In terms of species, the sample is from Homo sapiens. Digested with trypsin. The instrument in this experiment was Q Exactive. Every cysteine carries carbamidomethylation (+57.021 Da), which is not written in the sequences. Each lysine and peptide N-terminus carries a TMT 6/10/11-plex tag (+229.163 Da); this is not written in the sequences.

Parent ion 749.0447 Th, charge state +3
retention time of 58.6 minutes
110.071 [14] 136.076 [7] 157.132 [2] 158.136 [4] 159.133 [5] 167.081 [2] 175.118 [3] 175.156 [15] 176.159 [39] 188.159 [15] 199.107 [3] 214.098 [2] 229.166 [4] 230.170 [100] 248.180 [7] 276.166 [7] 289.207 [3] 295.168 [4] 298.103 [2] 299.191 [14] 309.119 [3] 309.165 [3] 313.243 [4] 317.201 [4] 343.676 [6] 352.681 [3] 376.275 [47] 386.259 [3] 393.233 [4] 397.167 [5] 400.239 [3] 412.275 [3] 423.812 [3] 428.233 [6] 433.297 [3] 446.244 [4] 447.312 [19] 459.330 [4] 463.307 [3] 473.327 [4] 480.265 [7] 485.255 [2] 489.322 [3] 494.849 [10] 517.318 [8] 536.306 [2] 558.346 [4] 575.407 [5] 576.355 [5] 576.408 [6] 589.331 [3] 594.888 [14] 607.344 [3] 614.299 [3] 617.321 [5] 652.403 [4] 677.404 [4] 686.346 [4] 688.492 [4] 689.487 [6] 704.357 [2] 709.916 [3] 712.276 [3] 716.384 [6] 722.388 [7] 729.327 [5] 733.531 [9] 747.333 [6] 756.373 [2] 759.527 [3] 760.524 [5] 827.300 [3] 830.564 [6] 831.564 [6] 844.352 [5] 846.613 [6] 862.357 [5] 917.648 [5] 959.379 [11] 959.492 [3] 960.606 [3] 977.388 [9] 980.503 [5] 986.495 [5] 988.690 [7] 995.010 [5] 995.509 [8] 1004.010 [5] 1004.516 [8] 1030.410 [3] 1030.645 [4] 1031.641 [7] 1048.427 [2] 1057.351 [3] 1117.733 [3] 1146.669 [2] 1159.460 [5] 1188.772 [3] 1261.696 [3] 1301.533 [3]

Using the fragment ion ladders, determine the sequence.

Precursor record: m/z 749.0447 | charge 3+ | neutral mass 2244.112 Da.

y series read C-terminus first; origin at water plus a proton (19.018):
y1 376.275: +357.257 = K(+229.16)
y2 733.531: +357.256 = K(+229.16)
y3 846.613: +113.082 = L/I
y4 917.648: +71.035 = A
y5 988.690: +71.042 = A
y6 1117.733: +129.043 = E
y7 1188.772: +71.039 = A
Remaining mass between the last y ion and MH+: 1056.35 = an unresolved gap

Series: b; read from: N-terminus; start: a proton (1.007):
b1 397.167: +396.160 = S(+79.97) with the terminal +229.16
b? 712.276: +315.109 = a gap that fits E + W (order open)
b? 827.300: +115.024 = D
b? 1057.351: +230.051 = tentatively D + D

The steps fix S(+79.97)(315.109 Da)D(230.051 Da)AEAALKK, where a mass stands for residues that they leave open. Mass does not tell L from I, so L stands for either.

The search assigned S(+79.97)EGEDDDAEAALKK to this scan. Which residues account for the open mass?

- EGE: calculated 315.107, observed 315.109
- DD: calculated 230.054, observed 230.051
Its calculated mass is 2244.113 Da, and the precursor gives 2244.112.

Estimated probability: 0.99
Marked peaks:
* 376.28 = y1
* 733.53 = y2
* 846.61 = y3
* 423.81 = y3(2+)
* 917.65 = y4
* 459.33 = y4(2+)
* 988.69 = y5
* 494.85 = y5(2+)
* 1117.73 = y6
* 1188.77 = y7
* 594.89 = y7(2+)
* 652.40 = y8(2+)
* 709.92 = y9(2+)
* 397.17 = b1
* 712.28 = b4
* 827.30 = b5
* 1057.35 = b7
* 428.23 = b2-H3PO4
* 485.26 = b3-H3PO4
* 614.30 = b4-H3PO4
* 729.33 = b5-H3PO4
* 844.35 = b6-H3PO4
* 959.38 = b7-H3PO4
* 1030.41 = b8-H3PO4
* 1159.46 = b9-H3PO4
* 1301.53 = b11-H3PO4
* 716.38 = precursor-H3PO4(3+)
* 230.17 = whole tag